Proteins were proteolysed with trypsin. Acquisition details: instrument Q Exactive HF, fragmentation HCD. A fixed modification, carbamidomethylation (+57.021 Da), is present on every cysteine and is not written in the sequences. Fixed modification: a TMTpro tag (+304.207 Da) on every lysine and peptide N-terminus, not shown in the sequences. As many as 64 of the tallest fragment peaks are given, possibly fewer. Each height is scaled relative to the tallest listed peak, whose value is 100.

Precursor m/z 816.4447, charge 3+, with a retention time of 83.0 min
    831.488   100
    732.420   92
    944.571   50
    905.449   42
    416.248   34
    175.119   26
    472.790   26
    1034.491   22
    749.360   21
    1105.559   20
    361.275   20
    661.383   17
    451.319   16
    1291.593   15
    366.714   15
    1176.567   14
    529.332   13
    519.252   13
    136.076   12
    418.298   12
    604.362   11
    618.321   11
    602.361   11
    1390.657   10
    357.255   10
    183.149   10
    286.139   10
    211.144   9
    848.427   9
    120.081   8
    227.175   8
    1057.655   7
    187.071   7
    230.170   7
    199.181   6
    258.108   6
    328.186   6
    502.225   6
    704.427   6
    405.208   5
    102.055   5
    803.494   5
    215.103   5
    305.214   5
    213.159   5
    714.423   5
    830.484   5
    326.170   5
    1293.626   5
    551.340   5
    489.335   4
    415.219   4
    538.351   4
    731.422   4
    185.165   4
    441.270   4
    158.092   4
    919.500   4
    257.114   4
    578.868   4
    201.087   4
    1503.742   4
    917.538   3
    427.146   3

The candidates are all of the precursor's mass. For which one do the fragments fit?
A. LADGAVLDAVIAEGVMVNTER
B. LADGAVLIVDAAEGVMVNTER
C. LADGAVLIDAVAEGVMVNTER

Option: B; peptide: LADGAVLIVDAAEGVMVNTER.

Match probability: 0.99
Peak identities:
* 175.119 = y1
* 405.208 = y3
* 519.252 = y4
* 618.321 = y5
* 749.360 = y6
* 848.427 = y7
* 905.449 = y8
* 1034.491 = y9
* 1176.567 = y11
* 1291.593 = y12
* 1390.657 = y13
* 1503.742 = y14
* 418.298 = b1
* 489.335 = b2
* 604.362 = b3
* 661.383 = b4
* 732.420 = b5
* 831.488 = b6
* 944.571 = b7
* 1057.655 = b8
* 158.092 = y1-NH3
* 502.225 = y4-NH3
* 704.427 = a5
* 803.494 = a6
* 185.165 = int. VL-CO
* 187.071 = int. AD
* 199.181 = int. LI-CO
* 201.087 = int. AE
* 213.159 = int. VL
* 215.103 = int. VD
* 227.175 = int. LI
* 258.108 = int. DAA
* 286.139 = int. VDA
* 328.186 = int. IVD
* 441.270 = int. LIVD
* 102.055 = imm. E
* 305.214 = intact tag